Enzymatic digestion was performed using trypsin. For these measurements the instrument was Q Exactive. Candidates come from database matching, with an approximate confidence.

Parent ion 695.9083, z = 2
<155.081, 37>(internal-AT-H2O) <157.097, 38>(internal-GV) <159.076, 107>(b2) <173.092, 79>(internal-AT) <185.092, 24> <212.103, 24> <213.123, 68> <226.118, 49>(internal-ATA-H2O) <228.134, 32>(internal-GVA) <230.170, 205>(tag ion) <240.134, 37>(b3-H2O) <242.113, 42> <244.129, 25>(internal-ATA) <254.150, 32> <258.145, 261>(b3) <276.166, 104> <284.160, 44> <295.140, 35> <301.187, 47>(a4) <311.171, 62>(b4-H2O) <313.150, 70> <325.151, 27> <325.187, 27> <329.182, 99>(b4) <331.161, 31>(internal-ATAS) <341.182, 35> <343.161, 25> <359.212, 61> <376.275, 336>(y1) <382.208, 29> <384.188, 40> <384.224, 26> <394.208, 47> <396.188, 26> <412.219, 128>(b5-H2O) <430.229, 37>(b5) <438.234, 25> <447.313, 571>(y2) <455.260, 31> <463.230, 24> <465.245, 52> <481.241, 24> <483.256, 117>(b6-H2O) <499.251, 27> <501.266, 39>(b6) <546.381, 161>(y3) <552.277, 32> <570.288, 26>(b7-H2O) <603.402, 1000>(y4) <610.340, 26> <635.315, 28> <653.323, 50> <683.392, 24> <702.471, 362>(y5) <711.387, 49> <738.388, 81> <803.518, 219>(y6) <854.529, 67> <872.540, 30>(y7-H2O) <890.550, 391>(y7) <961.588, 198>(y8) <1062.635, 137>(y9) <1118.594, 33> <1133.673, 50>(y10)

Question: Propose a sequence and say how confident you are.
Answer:
1) TGVATASTVGVAK(tmt), 0.99

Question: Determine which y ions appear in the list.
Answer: y1, y2, y3, y4, y5, y6, y7, y8, y9 and y10.

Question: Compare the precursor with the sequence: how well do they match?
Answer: The calculated m/z equals 695.9088; accordingly, the error equals -0.7 ppm.